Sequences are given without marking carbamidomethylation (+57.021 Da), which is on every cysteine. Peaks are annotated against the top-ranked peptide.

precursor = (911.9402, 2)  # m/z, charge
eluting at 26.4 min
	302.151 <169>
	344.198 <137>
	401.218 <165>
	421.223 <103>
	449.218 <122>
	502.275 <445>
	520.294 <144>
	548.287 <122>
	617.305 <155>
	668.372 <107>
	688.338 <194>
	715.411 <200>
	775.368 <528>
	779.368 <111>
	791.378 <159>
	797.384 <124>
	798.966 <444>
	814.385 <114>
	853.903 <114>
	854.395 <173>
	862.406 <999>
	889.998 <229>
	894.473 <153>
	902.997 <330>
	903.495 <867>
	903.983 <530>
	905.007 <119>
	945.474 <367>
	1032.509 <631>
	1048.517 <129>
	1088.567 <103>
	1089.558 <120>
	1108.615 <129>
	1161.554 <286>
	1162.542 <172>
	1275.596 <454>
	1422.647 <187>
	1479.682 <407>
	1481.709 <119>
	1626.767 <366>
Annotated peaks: 502.275 is y4+, 617.305 is y5+ +D, 688.338 is y6+ +A, 775.368 is y7+ +S, 945.474 is y9+ +GL, 1032.509 is y10+ +S, 1161.554 is y11+ +E, 1275.596 is y12+ +N, 1422.647 is y13+ +F, 1479.682 is y14+ +G, 1626.767 is y15+ +F, 862.406 is y16++ +P, 344.198 is b3+ +VPF, 401.218 is b4+ +G, 548.287 is b5+ +F, 791.378 is b7+ +NE, 1048.517 is b10+ +SGL, 853.903 is y16-NH3++, 520.294 is a5+, 302.151 is int. PFG, 449.218 is int. PFGF
Assignment: VPFGFNESGLSADAQQR (confident, 99%)
Modifications: none; Chemical formula: C79H119N23O27; Calculated mass: 1821.8646 Da; Error: +0.7 ppm; Matched intensity: 60%; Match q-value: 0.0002; Protein match: OmpA family protein (MXAN_5152, Q1D218); Species: Myxococcus xanthus; Order not fixed by the main ion series: G9-L10, A14-R17

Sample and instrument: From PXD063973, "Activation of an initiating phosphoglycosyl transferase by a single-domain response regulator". In terms of species, the sample is from Myxococcus xanthus DK 1622. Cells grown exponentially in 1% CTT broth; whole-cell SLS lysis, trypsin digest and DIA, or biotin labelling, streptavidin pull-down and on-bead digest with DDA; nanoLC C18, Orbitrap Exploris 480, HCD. The sample: strain: DK1622 background; material: cells. Digestion protease: trypsin. Acquisition: HCD on Orbitrap Exploris 480.